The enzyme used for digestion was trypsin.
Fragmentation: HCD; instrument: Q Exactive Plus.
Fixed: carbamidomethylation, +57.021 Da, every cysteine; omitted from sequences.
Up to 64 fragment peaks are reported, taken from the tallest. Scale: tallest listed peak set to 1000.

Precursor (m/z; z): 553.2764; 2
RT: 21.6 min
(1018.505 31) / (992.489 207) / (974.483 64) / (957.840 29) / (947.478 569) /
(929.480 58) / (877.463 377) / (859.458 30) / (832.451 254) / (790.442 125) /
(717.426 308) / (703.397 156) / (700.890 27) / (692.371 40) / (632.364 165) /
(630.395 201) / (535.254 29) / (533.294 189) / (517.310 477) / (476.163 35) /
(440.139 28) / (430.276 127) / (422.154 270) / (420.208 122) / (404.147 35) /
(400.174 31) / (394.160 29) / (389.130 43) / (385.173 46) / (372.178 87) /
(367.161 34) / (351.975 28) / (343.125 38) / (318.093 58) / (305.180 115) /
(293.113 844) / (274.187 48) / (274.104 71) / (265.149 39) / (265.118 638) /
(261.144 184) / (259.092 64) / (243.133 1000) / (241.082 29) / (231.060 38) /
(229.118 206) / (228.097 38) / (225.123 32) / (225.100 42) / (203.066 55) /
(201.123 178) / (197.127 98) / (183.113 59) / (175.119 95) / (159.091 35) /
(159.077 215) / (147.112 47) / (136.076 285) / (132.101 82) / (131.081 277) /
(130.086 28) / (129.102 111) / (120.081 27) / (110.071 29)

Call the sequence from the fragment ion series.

The neutral mass calculated from the precursor m/z 553.2764 and charge 2+ is 1104.538 Da.

y series, read from the C-terminus, starting from water plus a proton (19.018):
y1 175.119: +156.101 = R
y2 274.187: +99.068 = V
y? 430.276: +156.089 = tentatively R, or G + V, order unknown
y? 517.310: +87.034 = S
y? 630.395: +113.085 = L/I
y? 717.426: +87.031 = S
y? 832.451: +115.025 = D
y? 947.478: +115.027 = D
y? 1018.505: +71.027 = A
Gap between the last y ion and the whole peptide (MH+): 87.04 = S

b ions read from the N-terminal end; the starting point is a proton (1.007):
b2 159.077: +158.070 = tentatively A + S, or G + T, order unknown
b3 274.104: +115.027 = D
b4 389.130: +115.026 = D
b5 476.163: +87.033 = S

Reading, N- to C-terminus: SADDSLS(156.089 Da)VR (unresolved stretches are given as masses). Each L may be isoleucine.

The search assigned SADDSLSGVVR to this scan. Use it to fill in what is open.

GV accounts for the 156.089 gap (calc. 156.090).
Whole peptide: calculated 1104.541 Da, measured 1104.538.

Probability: 0.99
Marked peaks: 175.119 = y(1) +R, 274.187 = y(2) +V, 430.276 = y(4) +GV, 517.310 = y(5) +S, 630.395 = y(6) +L, 717.426 = y(7) +S, 832.451 = y(8) +D, 947.478 = y(9) +D, 1018.505 = y(10) +A, 159.077 = b(2) +SA, 274.104 = b(3) +D, 389.130 = b(4) +D, 476.163 = b(5) +S, 929.480 = y(9)-H2O, 131.081 = a(2), 318.093 = int(DDS)